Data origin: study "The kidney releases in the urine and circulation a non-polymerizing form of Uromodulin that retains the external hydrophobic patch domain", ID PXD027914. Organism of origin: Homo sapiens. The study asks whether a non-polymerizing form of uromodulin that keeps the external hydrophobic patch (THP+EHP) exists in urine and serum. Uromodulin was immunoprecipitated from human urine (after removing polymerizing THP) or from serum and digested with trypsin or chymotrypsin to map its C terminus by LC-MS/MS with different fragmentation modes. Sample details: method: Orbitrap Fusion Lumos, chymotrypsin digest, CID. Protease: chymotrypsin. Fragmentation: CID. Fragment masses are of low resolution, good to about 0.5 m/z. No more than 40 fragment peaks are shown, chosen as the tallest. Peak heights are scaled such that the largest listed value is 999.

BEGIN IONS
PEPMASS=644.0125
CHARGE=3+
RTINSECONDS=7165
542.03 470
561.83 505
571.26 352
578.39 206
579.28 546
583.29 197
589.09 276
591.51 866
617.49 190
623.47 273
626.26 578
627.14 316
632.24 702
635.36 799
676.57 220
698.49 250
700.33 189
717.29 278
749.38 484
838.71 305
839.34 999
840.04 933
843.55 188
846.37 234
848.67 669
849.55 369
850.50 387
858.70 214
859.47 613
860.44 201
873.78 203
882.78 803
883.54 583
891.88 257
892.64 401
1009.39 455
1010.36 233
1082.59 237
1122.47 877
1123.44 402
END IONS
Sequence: TILEQIPGMVVVADKTSE
Probability correct: 0.90
Modified residues: none; Formula: C84H144N20O29S; Error: +1.4 ppm; Explained intensity: 24%; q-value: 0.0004; Species: Homo sapiens; Observed mass: 1929.016 Da; Peptide ends: one end was not made by the enzyme; Residues the ladder does not order: T1-I2, L3-I6, P7-V10, V12-A13, D14-S17
Peak assignments:
579.28: y5
749.38: y7
858.70: y16 2+
698.49: b6
1082.59: b10
542.03: b10 2+
591.51: b11 2+
676.57: b13 2+
891.88: b17 2+
848.67: b16 2+ or y8